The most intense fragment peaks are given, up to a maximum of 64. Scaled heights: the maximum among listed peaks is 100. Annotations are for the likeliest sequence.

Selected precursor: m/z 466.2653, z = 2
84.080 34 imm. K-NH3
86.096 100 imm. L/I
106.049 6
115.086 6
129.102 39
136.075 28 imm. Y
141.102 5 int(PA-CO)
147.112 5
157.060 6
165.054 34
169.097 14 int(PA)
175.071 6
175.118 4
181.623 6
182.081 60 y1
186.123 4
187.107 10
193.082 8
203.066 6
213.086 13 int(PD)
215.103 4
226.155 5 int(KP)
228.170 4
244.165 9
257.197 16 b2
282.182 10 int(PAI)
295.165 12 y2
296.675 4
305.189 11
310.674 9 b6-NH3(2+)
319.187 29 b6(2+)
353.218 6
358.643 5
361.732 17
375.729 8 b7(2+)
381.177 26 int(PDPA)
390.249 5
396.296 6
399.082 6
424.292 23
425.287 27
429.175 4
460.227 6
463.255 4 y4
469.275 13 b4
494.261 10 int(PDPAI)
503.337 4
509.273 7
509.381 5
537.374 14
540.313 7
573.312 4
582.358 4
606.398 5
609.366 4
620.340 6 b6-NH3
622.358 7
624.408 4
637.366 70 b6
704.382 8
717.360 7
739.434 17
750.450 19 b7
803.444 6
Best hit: KKPDPAIY (fairly confident)
Mods: none
Elemental formula: C44H70N10O12
Mass error: -1.5 ppm
Specificity: one end was not made by the enzyme
Residues the ladder does not order: P3-D4, P5-A6

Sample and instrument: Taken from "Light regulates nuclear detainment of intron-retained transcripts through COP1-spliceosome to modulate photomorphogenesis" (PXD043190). Biological source: Arabidopsis thaliana. Conditions of this sample: genotype: DCS1 overexpression (YFP tag); treatment: immunoprecipitation bait DCS1 (YFP tag). The protein sample was treated with trypsin for digestion. Acquired on Orbitrap Fusion with HCD.